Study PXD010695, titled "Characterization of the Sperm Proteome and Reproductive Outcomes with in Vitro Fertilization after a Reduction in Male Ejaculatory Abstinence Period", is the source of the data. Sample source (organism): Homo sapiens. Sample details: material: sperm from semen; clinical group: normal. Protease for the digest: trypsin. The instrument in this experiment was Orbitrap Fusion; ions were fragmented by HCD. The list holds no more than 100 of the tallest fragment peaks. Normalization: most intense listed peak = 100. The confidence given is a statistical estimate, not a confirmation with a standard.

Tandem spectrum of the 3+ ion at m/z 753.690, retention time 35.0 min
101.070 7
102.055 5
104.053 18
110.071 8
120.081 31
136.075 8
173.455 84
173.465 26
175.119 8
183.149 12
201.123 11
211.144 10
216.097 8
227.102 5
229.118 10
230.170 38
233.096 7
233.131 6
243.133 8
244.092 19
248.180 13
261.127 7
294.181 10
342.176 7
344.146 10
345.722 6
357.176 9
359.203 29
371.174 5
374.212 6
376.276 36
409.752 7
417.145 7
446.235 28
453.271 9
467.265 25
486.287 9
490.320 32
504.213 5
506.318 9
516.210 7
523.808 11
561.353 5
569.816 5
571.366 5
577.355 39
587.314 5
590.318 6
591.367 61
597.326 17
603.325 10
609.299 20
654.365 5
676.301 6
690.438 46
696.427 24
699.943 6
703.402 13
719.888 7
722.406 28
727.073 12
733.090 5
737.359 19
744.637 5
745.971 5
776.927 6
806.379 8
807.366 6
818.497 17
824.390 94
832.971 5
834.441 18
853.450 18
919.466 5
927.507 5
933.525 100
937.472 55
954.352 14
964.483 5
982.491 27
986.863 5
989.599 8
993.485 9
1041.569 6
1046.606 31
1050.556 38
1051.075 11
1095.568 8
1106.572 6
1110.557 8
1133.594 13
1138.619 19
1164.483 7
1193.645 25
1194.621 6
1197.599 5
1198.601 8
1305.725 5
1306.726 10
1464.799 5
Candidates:
#1 IDDFSESC(+57.02)PLLEMMTNK(+229.16) (confidence 99%)
Molecular formula: C93[13C]4H156N21[15N]O33S3; Explained intensity: 24%; Bond coverage: 10 of 16; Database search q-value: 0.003; Protein's organism: Homo sapiens; Precursor neutral mass: 2258.048 Da; Order not shown by the fragments: I1-D2, F4-C8, P9-L10
Ion assignments:
| m/z | ion |
|---|---|
| 376.276 | y1 +K(+229.16) |
| 490.320 | y2 +N |
| 591.367 | y3 +T |
| 722.406 | y4 +M |
| 853.450 | y5 +M |
| 982.491 | y6 +E |
| 1095.568 | y7 +L |
| 1305.725 | y9 +PL |
| 229.118 | b2 +ID |
| 344.146 | b3 +D |
| 954.352 | b8 |
| 1164.483 | b10 +PL |
| 964.483 | y6-H2O |
| 201.123 | a2 |
| 371.174 | int(C(+57.02)PL) |
| 453.271 | int(PLLE) |
| 102.055 | imm(E) |
| 104.053 | imm(M) |
| 120.081 | imm(F) |
| 230.170 | whole tag |